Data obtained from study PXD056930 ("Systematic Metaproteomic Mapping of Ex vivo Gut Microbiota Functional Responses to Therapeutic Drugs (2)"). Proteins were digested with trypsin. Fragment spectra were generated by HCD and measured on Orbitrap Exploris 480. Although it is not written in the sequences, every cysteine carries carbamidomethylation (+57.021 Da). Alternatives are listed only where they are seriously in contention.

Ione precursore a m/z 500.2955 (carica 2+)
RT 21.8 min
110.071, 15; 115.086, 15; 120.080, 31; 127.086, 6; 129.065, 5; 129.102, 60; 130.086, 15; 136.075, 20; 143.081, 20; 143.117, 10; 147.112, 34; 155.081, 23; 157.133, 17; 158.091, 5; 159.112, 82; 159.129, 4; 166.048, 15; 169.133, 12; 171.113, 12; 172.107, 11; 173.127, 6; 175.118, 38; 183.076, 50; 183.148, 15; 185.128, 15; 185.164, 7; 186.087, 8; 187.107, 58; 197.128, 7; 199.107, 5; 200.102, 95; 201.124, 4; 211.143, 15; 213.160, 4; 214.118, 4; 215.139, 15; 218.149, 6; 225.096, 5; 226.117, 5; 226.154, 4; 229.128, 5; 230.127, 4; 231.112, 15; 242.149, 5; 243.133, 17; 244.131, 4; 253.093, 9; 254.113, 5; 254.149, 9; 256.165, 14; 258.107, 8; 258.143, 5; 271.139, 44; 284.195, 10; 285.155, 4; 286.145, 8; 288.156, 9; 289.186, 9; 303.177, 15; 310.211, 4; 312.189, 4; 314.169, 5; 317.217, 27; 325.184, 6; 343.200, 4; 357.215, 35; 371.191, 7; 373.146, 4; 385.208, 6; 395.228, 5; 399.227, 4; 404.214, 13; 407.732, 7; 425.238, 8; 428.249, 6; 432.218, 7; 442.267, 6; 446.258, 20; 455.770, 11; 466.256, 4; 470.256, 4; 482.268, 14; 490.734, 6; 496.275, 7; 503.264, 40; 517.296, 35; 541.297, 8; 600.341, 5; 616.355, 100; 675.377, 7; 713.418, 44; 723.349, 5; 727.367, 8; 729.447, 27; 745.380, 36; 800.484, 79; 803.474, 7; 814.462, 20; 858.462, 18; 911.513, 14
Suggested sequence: AQAIVAEGLK, 0.99
Molecular formula: C44H78N12O14; Calculated monoisotopic mass: 998.5760 Da; Mass error: +0.4 ppm; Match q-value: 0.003; Neutral mass: 998.576 Da; Order not fixed by the main ion series: A1-Q2, I4-V5, G8-L9
Marked peaks:
m/z 147.112: y1+
m/z 317.217: y3+
m/z 446.258: y4+
m/z 517.296: y5+
m/z 729.447: y7+
m/z 800.484: y8+
m/z 200.102: b2+
m/z 271.139: b3+
m/z 129.102: y1-H2O+
m/z 130.086: y1-NH3+
m/z 428.249: y4-H2O+
m/z 911.513: y9-NH3+
m/z 455.770: y9-H2O++
m/z 183.076: b2-NH3+
m/z 254.113: b3-NH3+
m/z 172.107: a2+
m/z 258.107: int AEG
m/z 284.195: int AIV
m/z 371.191: int AEGL